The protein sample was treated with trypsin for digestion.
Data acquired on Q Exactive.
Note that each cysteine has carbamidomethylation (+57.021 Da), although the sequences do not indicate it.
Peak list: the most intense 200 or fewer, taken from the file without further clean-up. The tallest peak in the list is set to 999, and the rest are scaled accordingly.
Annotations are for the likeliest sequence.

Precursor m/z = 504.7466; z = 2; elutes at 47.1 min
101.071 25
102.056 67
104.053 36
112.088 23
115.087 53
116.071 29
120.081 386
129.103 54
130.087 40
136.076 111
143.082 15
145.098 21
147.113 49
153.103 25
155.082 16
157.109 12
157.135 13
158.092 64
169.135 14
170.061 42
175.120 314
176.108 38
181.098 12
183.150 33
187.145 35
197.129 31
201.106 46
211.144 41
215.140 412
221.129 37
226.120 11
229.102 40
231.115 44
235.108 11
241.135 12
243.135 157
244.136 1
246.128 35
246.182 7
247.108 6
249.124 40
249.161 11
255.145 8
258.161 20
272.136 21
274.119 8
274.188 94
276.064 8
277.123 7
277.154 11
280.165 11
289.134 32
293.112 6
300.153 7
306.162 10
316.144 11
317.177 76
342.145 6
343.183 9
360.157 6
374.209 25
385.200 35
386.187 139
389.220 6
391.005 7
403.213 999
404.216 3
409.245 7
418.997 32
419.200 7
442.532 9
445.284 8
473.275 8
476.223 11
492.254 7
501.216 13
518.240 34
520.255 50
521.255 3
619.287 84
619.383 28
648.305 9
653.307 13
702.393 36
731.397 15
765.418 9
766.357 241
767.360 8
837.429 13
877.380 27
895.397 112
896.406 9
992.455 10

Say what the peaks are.
175.120 y1 +R
306.162 y2 +M
403.213 y3 +P
518.240 y4 +D
619.287 y5 +T
766.357 y6 +F
895.397 y7 +E
243.135 b2 +IE
157.109 y1-18
158.092 y1-17
289.134 y2-17
385.200 y3-18
386.187 y3-17
501.216 y4-17
215.140 a2
201.106 internal-PM-28
221.129 internal-FT-28
229.102 internal-PM
231.115 internal-FT-18
249.124 internal-FT
102.056 Imm-E
104.053 Imm-M
112.088 Imm-R-17
120.081 Imm-F
244.136 b2 13C
404.216 y3 13C
767.360 y6 13C
896.406 y7 13C

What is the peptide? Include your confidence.
IEFTDPMR [99%]

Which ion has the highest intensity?
The peak at m/z 403.213 comes from y3, that is, the last 3 residues (PMR), charge 1+.

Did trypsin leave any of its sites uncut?
None.

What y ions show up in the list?
y1, y2, y3, y4, y5, y6 and y7.

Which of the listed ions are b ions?
b2.